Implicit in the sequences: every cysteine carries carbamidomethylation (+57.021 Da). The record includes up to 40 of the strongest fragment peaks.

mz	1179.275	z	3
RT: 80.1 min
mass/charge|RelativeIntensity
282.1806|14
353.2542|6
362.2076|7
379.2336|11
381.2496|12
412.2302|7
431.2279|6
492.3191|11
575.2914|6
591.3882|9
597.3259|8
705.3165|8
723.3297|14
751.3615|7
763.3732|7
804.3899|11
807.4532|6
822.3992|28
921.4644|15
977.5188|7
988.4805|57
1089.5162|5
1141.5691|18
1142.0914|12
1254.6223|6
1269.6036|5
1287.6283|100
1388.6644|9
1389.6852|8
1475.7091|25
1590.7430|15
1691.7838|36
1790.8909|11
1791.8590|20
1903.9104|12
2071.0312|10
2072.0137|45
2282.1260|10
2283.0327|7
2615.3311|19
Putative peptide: VVYSSSQAVYGLPLPAIVTDSTPTTPQSTYGAHK - high, 99%
Chemical formula: C159H247N39O52
Calculated mass: 3534.7882 Da
Backbone bonds with an ion: 17 of 33
From protein: NAD-dependent epimerase/dehydratase domain-containing protein (SMACR_09186, A0A8S8ZFX3)
Residues: 138-171
Order not fixed by the main ion series: V1-Y3, S4-Q7, Y10-L12, P13-L14, P15-A16, I17-V18, P23-T24, P26-Q27, S28-T29, G31-K34
Peaks accounted for: 282.1806 int(LPA); 362.2076 b3; 379.2336 int(PLPA); 381.2496 int(GLPL); 412.2302 y4; 431.2279 b4-H2O; 492.3191 int(PLPAI); 575.2914 y5; 591.3882 int(PLPAIV); 597.3259 int(PAIVTD); 751.3615 b7; 763.3732 y7; 804.3899 b8-H2O; 822.3992 b8; 921.4644 b9; 988.4805 y9; 1089.5162 y10; 1254.6223 b12; 1269.6036 y12-H2O; 1287.6283 y12; 1388.6644 y13; 1475.7091 y14; 1590.7430 y15; 1691.7838 y16; 1903.9104 y18; 2072.0137 y20; 2615.3311 y25

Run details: Source organism: Sordaria macrospora. Sample conditions: strain: R19027 (wild type); genotype: wild type; genome: PRJNA391581; material: mycelium; time: 7 days; medium: BMM liquid medium; method: trypsin digestion, pH 8. Proteins were cut into peptides with trypsin.